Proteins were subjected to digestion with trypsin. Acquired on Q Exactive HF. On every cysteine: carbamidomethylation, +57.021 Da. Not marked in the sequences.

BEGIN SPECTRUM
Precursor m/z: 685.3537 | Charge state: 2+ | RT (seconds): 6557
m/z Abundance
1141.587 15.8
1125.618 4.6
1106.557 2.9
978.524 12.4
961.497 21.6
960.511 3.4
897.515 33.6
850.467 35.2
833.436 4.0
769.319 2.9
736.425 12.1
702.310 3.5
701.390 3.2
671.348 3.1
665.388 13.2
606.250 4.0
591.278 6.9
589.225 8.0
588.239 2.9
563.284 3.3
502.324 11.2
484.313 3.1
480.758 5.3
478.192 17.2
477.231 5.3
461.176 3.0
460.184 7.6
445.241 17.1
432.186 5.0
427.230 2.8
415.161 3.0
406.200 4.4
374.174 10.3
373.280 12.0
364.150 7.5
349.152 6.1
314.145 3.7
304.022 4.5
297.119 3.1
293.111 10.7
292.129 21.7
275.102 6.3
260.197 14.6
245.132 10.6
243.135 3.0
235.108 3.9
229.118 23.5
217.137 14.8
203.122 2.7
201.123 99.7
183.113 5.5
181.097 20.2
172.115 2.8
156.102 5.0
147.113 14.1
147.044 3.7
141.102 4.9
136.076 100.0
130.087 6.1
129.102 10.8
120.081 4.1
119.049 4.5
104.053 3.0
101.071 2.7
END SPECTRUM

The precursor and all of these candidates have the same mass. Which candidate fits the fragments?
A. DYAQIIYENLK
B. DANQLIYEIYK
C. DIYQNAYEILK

The answer is C. Matched fragment ions of the b and y series: 4 for A, 1 for B and 10 for C.

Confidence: 0.99
Peak annotations:
m/z 101.071: imm(Q)
m/z 129.102: y1-H2O
m/z 130.087: y1-NH3
m/z 136.076: imm(Y)
m/z 147.113: y1
m/z 201.123: a2
m/z 229.118: b2
m/z 235.108: int(AY)
m/z 243.135: int(EI)
m/z 260.197: y2
m/z 275.102: int(YE-H2O)
m/z 292.129: int(YQ)
m/z 293.111: int(YE)
m/z 314.145: int(QNA)
m/z 349.152: int(NAY)
m/z 364.150: int(AYE)
m/z 373.280: y3
m/z 374.174: b3-H2O
m/z 406.200: int(YEI)
m/z 477.231: int(AYEI)
m/z 478.192: int(NAYE)
m/z 480.758: y8-H2O 2+
m/z 484.313: y4-H2O
m/z 502.324: y4
m/z 665.388: y5
m/z 736.425: y6
m/z 833.436: y7-NH3
m/z 850.467: y7
m/z 960.511: y8-H2O
m/z 961.497: y8-NH3
m/z 978.524: y8
m/z 1141.587: y9